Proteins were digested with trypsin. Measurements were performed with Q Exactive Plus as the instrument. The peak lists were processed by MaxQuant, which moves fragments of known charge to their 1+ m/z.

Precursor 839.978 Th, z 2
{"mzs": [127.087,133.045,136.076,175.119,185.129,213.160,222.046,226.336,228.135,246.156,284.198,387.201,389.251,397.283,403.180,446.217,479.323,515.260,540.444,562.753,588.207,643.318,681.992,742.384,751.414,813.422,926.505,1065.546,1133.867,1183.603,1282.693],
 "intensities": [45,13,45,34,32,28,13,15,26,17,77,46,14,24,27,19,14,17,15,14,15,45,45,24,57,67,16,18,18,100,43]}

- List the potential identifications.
  LAVLVEQLAVQQPDR
Conf.: 0.99

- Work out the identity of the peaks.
  y1: 175.119
b2: 185.129
internal VL: 213.160
internal VQ: 228.135
b3: 284.198
y3: 387.201
b4: 397.283
y4: 515.260
y5: 643.318
y6: 742.384
y7: 813.422
y8: 926.505
y10: 1183.603
y11: 1282.693

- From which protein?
  Glycine--tRNA ligase beta subunit (glyS, Q9I7B8), residues 54 to 68.